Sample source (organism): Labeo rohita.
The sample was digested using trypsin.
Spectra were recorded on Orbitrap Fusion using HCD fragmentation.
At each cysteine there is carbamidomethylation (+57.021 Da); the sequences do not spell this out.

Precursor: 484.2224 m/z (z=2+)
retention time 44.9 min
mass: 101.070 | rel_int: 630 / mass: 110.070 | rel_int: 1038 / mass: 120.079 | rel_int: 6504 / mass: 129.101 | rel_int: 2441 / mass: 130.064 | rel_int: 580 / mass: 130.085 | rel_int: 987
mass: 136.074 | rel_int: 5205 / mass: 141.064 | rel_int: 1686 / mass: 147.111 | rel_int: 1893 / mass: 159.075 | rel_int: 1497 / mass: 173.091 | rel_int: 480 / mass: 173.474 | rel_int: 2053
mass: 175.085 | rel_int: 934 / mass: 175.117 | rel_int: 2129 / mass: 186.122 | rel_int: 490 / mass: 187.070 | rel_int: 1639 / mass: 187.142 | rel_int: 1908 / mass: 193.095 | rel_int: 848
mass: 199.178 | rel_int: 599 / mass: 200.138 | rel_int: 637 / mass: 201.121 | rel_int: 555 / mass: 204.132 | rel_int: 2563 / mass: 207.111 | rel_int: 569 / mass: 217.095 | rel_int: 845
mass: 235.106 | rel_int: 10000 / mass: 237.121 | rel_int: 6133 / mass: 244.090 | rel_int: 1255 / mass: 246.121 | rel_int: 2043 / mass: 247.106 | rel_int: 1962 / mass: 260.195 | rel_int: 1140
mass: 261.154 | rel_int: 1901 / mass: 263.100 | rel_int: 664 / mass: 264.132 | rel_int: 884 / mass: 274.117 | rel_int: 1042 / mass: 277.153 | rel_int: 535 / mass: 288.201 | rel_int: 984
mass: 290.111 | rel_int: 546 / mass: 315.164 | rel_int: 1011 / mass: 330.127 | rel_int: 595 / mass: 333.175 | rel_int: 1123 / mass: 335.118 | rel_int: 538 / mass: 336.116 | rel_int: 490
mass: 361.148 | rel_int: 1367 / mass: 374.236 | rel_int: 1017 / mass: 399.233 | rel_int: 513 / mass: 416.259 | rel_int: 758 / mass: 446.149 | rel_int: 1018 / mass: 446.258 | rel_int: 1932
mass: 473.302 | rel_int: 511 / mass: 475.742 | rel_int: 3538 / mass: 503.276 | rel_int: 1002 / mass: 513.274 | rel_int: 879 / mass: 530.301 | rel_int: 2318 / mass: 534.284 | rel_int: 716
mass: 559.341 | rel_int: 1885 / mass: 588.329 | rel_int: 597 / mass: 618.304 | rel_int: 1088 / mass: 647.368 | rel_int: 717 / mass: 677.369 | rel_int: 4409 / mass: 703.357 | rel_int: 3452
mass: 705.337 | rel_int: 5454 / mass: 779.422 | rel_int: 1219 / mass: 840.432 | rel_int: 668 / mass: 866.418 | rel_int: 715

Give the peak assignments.
Imm-Q	101.070
Imm-F	120.079
y1-H2O	129.101
y1-NH3	130.085
y1	147.111
a2	235.106
y2	260.195
b2	263.100
SDDQ internal	446.149
y4	503.276
y5	618.304
y6	705.337

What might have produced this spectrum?
DFSDDQLK
ID confidence: almost certain
Other contenders: n/a